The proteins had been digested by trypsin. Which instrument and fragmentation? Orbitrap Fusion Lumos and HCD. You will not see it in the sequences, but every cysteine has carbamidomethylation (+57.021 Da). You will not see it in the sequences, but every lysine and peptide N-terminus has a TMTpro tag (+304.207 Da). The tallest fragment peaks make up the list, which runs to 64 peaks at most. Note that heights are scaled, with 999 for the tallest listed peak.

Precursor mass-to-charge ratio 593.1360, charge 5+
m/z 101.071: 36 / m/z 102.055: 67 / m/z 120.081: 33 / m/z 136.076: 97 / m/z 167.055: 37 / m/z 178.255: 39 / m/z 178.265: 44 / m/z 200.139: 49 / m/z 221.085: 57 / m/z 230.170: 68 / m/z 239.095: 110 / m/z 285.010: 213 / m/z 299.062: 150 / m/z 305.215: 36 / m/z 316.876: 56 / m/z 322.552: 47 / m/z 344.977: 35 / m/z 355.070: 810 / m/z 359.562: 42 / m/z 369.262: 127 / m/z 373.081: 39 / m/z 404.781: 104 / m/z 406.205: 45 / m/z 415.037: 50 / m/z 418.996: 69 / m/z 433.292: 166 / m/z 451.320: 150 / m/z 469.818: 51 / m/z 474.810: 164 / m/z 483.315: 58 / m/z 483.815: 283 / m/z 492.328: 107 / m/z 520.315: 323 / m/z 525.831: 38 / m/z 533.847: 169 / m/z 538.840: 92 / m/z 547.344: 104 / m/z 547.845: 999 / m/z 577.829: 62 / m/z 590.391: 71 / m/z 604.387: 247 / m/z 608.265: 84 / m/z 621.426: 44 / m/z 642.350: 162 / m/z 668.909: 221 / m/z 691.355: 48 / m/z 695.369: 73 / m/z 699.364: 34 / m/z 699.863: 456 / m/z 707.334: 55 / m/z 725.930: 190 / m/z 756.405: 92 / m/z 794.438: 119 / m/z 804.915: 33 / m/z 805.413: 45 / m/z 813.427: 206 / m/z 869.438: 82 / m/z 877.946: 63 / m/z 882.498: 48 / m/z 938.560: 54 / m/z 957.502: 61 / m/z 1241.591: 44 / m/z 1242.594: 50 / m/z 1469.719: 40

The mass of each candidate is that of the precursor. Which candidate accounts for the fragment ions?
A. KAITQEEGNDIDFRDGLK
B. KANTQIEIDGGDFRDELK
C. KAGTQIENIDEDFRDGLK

The peptide is KAGTQIENIDEDFRDGLK (C). Matched b and y ion counts: 6 for A, 4 for B and 17 for C.

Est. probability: 0.99
Annotated peaks: [(547.845, "b5++"), (699.863, "y9++"), (520.315, "y6++"), (483.815, "b4++"), (604.387, "b6++"), (668.909, "b7++"), (813.427, "y11++"), (725.930, "b8++"), (433.292, "b3++"), (474.810, "b4-H2O++"), (642.350, "y8++"), (451.320, "y1+"), (369.262, "b1++"), (404.781, "b2++"), (756.405, "y10++"), (538.840, "b5-H2O++"), (869.438, "y12-NH3++"), (102.055, "immonium E"), (877.946, "y12++"), (577.829, "y7++"), (691.355, "y9-NH3++"), (805.413, "y11-NH3++ M+1"), (621.426, "y3+"), (101.071, "immonium Q"), (305.215, "whole tag"), (804.915, "y11-NH3++"), (120.081, "immonium F")]